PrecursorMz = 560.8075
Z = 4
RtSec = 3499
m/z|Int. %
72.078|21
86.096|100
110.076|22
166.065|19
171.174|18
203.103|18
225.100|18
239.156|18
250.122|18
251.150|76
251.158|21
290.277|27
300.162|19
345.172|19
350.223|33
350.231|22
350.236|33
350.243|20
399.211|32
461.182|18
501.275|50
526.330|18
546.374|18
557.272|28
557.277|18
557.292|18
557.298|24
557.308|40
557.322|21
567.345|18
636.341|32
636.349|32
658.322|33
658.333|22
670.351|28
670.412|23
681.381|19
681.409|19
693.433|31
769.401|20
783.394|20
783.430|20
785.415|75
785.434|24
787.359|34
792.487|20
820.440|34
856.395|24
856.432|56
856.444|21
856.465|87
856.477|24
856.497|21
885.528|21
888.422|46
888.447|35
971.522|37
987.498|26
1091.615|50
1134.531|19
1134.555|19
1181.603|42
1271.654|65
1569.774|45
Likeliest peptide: VRTEALDALAATGTSLLGTSHR (90%)
Formula: C94H162N30O33 | Calculated monoisotopic mass: 2239.1921 Da | Error: +3.9 ppm | Matched intensity: 24% | Bond coverage: 8 of 21 | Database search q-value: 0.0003 | Source protein: Phosphoserine aminotransferase (serC, A0A927BLK8) | Protein's organism: Streptomyces globisporus | Order taken from the database: V1-A5, L6-D7, A10-G13, T14-L16, G18-T19, S20-R22
Interpreted peaks:
399.211: y3+
557.277: y5+
670.351: y6+
971.522: y9+
1271.654: y13+
636.341: y13++
557.308: b5+
785.415: b7+
856.444: b8+
72.078: Imm-V
86.096: Imm-L/I

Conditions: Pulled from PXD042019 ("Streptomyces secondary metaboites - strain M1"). Origin (species): Streptomyces globisporus. Sample details: strain: M1 (rhizosphere isolate); material: mycelium (intracellular proteins); time: 3 days; extract: tryptic/Lys-C peptides of TCA-precipitated protein. The protein sample was treated with trypsin for digestion. Instrument: TripleTOF 5600.